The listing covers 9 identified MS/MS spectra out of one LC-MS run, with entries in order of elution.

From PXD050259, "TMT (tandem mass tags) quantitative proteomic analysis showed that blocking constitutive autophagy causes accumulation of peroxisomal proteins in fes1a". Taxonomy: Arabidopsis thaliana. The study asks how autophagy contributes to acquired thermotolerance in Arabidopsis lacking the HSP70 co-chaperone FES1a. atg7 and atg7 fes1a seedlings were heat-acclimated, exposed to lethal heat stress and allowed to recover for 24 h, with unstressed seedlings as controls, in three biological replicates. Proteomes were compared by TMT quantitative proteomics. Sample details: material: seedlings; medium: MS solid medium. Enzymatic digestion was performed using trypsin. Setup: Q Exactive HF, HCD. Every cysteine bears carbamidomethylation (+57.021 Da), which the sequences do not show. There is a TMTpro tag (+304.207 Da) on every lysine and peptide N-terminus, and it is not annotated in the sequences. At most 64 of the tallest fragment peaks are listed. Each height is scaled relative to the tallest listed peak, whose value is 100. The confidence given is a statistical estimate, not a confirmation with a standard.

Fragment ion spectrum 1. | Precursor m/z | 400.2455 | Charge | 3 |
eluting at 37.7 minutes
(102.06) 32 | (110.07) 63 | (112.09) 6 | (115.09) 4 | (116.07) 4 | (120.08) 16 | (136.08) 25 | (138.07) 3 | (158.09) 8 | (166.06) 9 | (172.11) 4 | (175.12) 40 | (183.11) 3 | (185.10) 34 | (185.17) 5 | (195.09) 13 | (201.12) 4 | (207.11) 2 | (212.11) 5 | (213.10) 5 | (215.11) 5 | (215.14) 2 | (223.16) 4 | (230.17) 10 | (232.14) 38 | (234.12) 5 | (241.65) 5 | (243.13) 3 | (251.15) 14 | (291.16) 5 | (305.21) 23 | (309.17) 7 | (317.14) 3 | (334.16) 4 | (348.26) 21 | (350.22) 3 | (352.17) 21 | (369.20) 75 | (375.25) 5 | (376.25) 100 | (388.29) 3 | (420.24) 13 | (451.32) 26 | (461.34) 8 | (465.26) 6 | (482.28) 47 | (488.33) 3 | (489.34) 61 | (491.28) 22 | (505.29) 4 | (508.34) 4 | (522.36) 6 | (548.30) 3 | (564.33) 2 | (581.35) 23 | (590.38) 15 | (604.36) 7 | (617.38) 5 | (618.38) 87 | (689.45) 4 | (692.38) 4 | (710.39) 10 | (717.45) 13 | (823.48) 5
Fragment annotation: [(175.12, "y1 +R"), (232.14, "y2 +G"), (369.20, "y3 +H"), (185.10, "y3²⁺"), (482.28, "y4 +I"), (241.65, "y4²⁺"), (581.35, "y5 +V"), (710.39, "y6 +E"), (823.48, "y7 +L"), (376.25, "b1 +A"), (489.34, "b2 +L"), (618.38, "b3 +E"), (717.45, "b4 +V"), (158.09, "y1-NH3"), (215.11, "y2-NH3"), (352.17, "y3-NH3"), (465.26, "y4-NH3"), (564.33, "y5-NH3"), (692.38, "y6-H2O"), (348.26, "a1"), (461.34, "a2"), (590.38, "a3"), (689.45, "a4"), (195.09, "internal-HG"), (215.14, "internal-LE-CO"), (223.16, "internal-IH-CO"), (243.13, "internal-LE"), (251.15, "internal-IH"), (350.22, "internal-VIH"), (102.06, "imm E"), (110.07, "imm H"), (112.09, "imm R-NH3"), (305.21, "intact tag")]
Sequence: ALEVIHGR (confidence 99%)
Share of listed intensity explained: 78% | Cleavages seen: 7 of 7 | Order not fixed by the main ion series: none

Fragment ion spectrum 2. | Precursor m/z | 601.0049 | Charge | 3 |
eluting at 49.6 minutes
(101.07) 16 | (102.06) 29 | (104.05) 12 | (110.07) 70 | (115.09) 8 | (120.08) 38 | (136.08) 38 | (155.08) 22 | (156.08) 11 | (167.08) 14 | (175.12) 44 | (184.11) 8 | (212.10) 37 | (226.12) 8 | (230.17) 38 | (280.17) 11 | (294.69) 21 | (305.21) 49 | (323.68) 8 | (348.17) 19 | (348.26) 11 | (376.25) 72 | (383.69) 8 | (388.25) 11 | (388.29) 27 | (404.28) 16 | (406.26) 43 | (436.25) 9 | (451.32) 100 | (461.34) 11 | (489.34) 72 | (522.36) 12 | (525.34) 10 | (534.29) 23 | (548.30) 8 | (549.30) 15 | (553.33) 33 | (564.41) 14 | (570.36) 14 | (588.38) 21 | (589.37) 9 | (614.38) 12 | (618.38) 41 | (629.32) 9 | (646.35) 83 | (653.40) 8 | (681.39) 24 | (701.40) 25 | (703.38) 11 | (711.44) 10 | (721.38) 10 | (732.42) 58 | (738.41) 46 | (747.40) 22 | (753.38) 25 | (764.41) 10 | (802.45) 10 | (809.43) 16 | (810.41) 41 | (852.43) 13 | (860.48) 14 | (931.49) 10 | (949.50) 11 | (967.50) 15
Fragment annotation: [(451.32, "y1 +K"), (564.41, "y2 +L"), (376.25, "b1 +A"), (548.30, "b3 +GD"), (388.25, "y4-NH3²⁺"), (348.26, "a1"), (102.06, "imm E"), (104.05, "imm M"), (305.21, "intact tag")]
Sequence: AGDM(+15.99)AAATEVLK (confidence 90%)
Share of listed intensity explained: 20% | Cleavages seen: 4 of 11 | Order not fixed by the main ion series: G2-D3, M4-V10

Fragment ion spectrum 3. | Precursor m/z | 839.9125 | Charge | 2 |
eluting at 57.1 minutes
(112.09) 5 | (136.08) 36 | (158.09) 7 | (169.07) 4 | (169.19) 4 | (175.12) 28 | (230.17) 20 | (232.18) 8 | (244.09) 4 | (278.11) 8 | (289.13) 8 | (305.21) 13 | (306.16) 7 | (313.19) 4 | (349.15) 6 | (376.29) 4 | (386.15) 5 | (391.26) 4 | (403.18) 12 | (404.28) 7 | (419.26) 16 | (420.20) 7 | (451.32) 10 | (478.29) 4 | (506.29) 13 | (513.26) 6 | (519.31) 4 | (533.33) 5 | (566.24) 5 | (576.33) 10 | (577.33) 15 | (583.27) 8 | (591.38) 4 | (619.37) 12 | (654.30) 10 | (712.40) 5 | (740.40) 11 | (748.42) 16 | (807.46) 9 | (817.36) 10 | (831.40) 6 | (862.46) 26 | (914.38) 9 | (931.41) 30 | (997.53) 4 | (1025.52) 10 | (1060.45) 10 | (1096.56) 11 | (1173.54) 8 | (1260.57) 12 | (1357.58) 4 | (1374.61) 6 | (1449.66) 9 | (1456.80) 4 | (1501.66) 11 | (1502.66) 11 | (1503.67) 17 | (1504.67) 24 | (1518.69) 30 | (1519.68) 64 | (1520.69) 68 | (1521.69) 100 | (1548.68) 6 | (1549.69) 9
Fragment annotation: [(175.12, "y1 +R"), (306.16, "y2 +M"), (420.20, "y3 +N"), (583.27, "y4 +Y"), (654.30, "y5 +A"), (817.36, "y6 +Y"), (931.41, "y7 +N"), (1060.45, "y8 +E"), (1173.54, "y9 +L"), (1260.57, "y10 +S"), (419.26, "b1 +N"), (506.29, "b2 +S"), (619.37, "b3 +L"), (748.42, "b4 +E"), (862.46, "b5 +N"), (1025.52, "b6 +Y"), (1096.56, "b7 +A"), (158.09, "y1-NH3"), (289.13, "y2-NH3"), (403.18, "y3-NH3"), (566.24, "y4-NH3"), (914.38, "y7-NH3"), (391.26, "a1"), (478.29, "a2"), (591.38, "a3"), (997.53, "a6"), (831.40, "prec-NH3²⁺"), (349.15, "internal-NYA"), (112.09, "imm R-NH3"), (136.08, "imm Y"), (305.21, "intact tag")]
Sequence: NSLENYAYNMR (confidence 99%)
Share of listed intensity explained: 41% | Cleavages seen: 10 of 10 | Order not fixed by the main ion series: none

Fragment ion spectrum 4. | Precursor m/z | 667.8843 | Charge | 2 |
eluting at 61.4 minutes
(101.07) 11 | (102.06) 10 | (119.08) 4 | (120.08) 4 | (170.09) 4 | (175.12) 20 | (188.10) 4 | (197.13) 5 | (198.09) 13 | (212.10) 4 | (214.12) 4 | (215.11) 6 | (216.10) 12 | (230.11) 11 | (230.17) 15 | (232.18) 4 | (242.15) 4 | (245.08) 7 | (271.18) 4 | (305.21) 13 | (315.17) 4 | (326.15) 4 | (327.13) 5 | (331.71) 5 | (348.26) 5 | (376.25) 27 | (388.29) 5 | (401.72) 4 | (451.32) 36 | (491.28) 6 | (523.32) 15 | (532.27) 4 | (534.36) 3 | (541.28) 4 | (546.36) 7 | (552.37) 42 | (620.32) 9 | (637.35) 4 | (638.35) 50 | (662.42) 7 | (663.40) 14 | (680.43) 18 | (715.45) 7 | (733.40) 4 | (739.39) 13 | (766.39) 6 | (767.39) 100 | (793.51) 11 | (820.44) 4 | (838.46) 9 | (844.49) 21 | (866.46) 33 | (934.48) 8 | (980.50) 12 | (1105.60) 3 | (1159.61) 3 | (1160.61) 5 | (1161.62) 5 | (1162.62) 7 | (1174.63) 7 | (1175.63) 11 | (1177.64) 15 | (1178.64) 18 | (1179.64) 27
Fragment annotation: [(175.12, "y1 +R"), (715.45, "y6"), (844.49, "y7 +E"), (376.25, "b1 +A"), (491.28, "b2 +D"), (620.32, "b3 +E"), (733.40, "b4 +I"), (820.44, "b5 +S"), (934.48, "b6 +N"), (271.18, "y2-NH3"), (348.26, "a1"), (102.06, "imm E"), (305.21, "intact tag")]
Sequence: ADEISNIIR (confidence 90%)
Share of listed intensity explained: 18% | Cleavages seen: 7 of 8 | Order not fixed by the main ion series: none

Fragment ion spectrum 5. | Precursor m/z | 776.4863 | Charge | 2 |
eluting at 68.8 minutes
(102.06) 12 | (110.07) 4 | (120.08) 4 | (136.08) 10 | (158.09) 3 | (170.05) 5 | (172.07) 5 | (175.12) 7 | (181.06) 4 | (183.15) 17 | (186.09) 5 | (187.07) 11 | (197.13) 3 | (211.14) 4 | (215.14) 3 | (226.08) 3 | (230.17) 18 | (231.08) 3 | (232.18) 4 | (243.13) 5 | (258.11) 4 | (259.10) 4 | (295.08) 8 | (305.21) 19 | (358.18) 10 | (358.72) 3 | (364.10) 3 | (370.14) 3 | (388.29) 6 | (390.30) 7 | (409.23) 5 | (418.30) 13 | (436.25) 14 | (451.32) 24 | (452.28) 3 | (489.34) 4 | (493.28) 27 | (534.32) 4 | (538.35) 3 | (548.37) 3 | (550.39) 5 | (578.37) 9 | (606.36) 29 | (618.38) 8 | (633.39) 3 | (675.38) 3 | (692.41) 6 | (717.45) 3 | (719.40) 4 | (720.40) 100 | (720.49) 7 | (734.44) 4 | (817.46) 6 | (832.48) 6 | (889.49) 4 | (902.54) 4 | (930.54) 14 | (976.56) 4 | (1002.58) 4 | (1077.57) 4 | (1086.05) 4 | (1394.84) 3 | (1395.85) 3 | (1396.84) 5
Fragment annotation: [(451.32, "y1 +K"), (550.39, "y2 +V"), (720.49, "y4 +GL"), (418.30, "b1 +I"), (489.34, "b2 +A"), (618.38, "b3 +E"), (717.45, "b4 +V"), (832.48, "b5 +D"), (889.49, "b6 +G"), (1002.58, "b7 +L"), (390.30, "a1"), (102.06, "imm E"), (305.21, "intact tag")]
Sequence: IAEVDGLVK (confidence 99%)
Share of listed intensity explained: 21% | Cleavages seen: 8 of 8 | Order not fixed by the main ion series: none

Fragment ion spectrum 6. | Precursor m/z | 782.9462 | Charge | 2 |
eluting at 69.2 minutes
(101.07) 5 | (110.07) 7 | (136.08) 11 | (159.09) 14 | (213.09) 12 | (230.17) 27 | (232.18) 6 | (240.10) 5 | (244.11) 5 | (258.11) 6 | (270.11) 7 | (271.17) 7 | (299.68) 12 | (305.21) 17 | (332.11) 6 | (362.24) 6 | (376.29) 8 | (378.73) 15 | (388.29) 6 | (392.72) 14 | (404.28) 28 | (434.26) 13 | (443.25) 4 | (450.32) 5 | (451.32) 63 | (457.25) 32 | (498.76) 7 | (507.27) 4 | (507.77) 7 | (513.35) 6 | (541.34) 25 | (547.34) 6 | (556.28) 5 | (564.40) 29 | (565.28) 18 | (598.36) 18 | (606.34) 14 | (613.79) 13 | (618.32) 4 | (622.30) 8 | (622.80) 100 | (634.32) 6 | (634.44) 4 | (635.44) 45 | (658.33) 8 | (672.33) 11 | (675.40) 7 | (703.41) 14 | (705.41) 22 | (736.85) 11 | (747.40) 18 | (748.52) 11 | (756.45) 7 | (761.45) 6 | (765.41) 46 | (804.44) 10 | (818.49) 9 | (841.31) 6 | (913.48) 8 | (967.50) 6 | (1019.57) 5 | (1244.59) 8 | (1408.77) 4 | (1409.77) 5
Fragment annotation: [(451.32, "y1 +K"), (761.45, "y3 +YF"), (434.26, "b1 +E"), (547.34, "b2 +L"), (675.40, "b3 +Q"), (804.44, "b4 +E"), (967.50, "b5 +Y"), (101.07, "imm Q"), (136.08, "imm Y"), (305.21, "intact tag")]
Sequence: ELQEYFK (confidence 90%)
Share of listed intensity explained: 16% | Cleavages seen: 6 of 6 | Order not fixed by the main ion series: none

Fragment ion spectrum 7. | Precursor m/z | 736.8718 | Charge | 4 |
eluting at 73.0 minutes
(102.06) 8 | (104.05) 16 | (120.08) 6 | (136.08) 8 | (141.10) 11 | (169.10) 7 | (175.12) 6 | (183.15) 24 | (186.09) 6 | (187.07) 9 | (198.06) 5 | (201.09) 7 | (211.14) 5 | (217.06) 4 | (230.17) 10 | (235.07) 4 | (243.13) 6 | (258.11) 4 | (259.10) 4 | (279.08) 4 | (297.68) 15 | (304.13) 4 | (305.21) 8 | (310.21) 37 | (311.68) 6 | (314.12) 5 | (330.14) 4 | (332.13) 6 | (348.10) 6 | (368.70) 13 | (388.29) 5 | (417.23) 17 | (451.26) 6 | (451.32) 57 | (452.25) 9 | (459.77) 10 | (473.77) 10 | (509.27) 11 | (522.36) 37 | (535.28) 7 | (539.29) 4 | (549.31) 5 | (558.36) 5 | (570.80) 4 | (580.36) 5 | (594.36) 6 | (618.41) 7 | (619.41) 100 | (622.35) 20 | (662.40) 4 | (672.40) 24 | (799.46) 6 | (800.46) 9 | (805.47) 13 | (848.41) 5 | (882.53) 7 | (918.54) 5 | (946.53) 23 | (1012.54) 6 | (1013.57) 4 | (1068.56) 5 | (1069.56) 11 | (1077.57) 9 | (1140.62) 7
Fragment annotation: [(451.32, "y1 +K"), (522.36, "y2 +A"), (619.41, "y3 +P"), (310.21, "y3²⁺"), (805.47, "y5 +GE"), (452.25, "b1 +M(+15.99)"), (509.27, "b2 +G"), (622.35, "b3 +I"), (946.53, "b6 +NPI"), (1077.57, "b7 +M"), (558.36, "b3-CH4SO"), (672.40, "b4-CH4SO"), (882.53, "b6-CH4SO"), (1013.57, "b7-CH4SO"), (594.36, "a3"), (918.54, "a6"), (141.10, "internal-PA-CO"), (169.10, "internal-PA"), (183.15, "internal-PI-CO"), (186.09, "internal-NA"), (187.07, "internal-GE"), (211.14, "internal-PI"), (217.06, "internal-M(+15.99)S-H2O"), (235.07, "internal-M(+15.99)S"), (243.13, "internal-EL"), (258.11, "internal-AGE"), (259.10, "internal-SGN"), (279.08, "internal-MM(+15.99)"), (330.14, "internal-SGNA"), (102.06, "imm E"), (104.05, "imm M"), (305.21, "intact tag")]
Sequence: M(+15.99)GINPIMM(+15.99)SAGELESGNAGEPAK (confidence 90%)
Share of listed intensity explained: 68% | Cleavages seen: 9 of 22 | Order not fixed by the main ion series: N4-I6, M8-A18, G19-E20

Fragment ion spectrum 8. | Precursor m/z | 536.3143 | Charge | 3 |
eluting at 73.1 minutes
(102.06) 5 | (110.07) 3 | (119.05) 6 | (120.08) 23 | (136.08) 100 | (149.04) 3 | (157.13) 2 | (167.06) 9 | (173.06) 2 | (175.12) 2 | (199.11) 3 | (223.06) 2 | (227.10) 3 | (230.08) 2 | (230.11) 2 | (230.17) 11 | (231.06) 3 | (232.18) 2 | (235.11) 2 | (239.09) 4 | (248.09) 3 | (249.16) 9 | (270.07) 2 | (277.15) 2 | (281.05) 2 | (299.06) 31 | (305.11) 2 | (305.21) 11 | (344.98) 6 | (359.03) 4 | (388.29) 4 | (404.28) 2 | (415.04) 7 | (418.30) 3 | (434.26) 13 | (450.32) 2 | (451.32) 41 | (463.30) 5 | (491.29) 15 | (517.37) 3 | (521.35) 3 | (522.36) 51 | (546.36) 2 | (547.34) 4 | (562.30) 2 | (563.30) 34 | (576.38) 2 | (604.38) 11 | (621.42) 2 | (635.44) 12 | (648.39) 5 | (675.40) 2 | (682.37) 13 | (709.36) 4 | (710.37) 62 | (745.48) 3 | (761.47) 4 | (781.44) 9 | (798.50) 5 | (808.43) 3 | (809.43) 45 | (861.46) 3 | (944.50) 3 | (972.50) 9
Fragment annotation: [(451.32, "y1 +K"), (522.36, "y2 +A"), (635.44, "y3 +L"), (798.50, "y4 +Y"), (434.26, "b1 +E"), (563.30, "b2 +E"), (710.37, "b3 +F"), (809.43, "b4 +V"), (972.50, "b5 +Y"), (682.37, "a3"), (781.44, "a4"), (944.50, "a5"), (249.16, "internal-YL-CO"), (277.15, "internal-YL"), (102.06, "imm E"), (120.08, "imm F"), (136.08, "imm Y"), (305.21, "intact tag")]
Sequence: EEFVYLAK (confidence 99%)
Share of listed intensity explained: 69% | Cleavages seen: 7 of 7 | Order not fixed by the main ion series: none

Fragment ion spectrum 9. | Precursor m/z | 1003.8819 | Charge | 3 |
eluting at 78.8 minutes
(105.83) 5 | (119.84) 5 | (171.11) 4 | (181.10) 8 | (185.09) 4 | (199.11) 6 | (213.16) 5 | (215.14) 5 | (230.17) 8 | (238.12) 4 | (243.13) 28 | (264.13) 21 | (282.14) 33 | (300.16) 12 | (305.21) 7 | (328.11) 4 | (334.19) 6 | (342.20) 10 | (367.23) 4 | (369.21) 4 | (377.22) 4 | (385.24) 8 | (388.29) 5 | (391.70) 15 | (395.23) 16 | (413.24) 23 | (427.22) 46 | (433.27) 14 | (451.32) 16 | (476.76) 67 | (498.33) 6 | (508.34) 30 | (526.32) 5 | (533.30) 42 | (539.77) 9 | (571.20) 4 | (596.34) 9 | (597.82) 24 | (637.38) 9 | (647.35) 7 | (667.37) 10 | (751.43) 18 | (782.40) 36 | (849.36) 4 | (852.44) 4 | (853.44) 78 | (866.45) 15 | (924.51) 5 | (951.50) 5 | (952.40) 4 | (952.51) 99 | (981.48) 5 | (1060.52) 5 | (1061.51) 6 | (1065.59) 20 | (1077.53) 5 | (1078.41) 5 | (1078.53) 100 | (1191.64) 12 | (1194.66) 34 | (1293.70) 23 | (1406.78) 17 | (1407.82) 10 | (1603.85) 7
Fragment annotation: [(451.32, "y1 +K"), (508.34, "y2 +G"), (637.38, "y3 +E"), (751.43, "y4 +N"), (866.45, "y5 +D"), (981.48, "y6 +D"), (1078.53, "y7 +P"), (539.77, "y7²⁺"), (1603.85, "y12"), (433.27, "b1 +Q"), (596.34, "b2 +Y"), (667.37, "b3 +A"), (782.40, "b4 +D"), (853.44, "b5 +A"), (952.51, "b6 +V"), (1065.59, "b7 +I"), (1293.70, "b9 +EV"), (1406.78, "b10 +L"), (1060.52, "y7-H2O"), (1061.51, "y7-NH3"), (924.51, "a6"), (171.11, "internal-AV"), (181.10, "internal-PT-H2O"), (199.11, "internal-PT"), (213.16, "internal-VI"), (215.14, "internal-TL"), (243.13, "internal-IE"), (282.14, "internal-PTT-H2O"), (300.16, "internal-PTT"), (328.11, "internal-PDD"), (342.20, "internal-VIE"), (413.24, "internal-AVIE"), (526.32, "internal-PTTLI"), (571.20, "internal-PDDNE"), (305.21, "intact tag")]
Sequence: QYADAVIEVLPTTLIPDDNEGK (confidence 99%)
Share of listed intensity explained: 64% | Cleavages seen: 16 of 21 | Order not fixed by the main ion series: E8-V9, P11-I15